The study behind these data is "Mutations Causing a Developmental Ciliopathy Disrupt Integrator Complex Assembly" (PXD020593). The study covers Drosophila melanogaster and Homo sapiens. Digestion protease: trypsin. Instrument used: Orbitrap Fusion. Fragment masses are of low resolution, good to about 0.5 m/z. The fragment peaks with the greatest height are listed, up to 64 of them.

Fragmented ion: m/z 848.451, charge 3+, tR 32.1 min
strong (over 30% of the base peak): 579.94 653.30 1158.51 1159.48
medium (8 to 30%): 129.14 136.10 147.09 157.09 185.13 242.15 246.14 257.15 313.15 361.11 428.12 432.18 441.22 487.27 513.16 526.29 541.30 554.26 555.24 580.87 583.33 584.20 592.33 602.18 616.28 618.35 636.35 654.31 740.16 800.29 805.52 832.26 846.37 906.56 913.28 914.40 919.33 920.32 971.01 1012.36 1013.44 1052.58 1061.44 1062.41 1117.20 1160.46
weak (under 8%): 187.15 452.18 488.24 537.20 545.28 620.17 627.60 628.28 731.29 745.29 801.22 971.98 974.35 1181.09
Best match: ALQQLVSSGESTALPSQDLMQIVK
How sure: very high
Not ruled out: none in contention
Matched intensity: 58%
Cleavages seen: 15 of 23
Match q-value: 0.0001
Protein's organism: Drosophila melanogaster
Precursor neutral mass: 2542.331 Da
Annotated peaks: [(147.09, "y1 +K"), (246.14, "y2 +V"), (487.27, "y4 +QI"), (618.35, "y5 +M"), (731.29, "y6 +L"), (846.37, "y7 +D"), (974.35, "y8 +Q"), (1061.44, "y9 +S"), (1158.51, "y10 +P"), (579.94, "y10^2"), (185.13, "b2 +AL"), (313.15, "b3 +Q"), (441.22, "b4 +Q"), (554.26, "b5 +L"), (653.30, "b6 +V"), (1013.44, "b10"), (129.14, "y1-H2O"), (537.20, "b5-NH3"), (592.33, "b12-H2O^2"), (157.09, "a2"), (526.29, "a5"), (636.35, "b6-NH3 or y11^2"), (555.24, "b5+i"), (654.31, "b6+i"), (1062.41, "y9+i"), (1159.48, "y10+i")]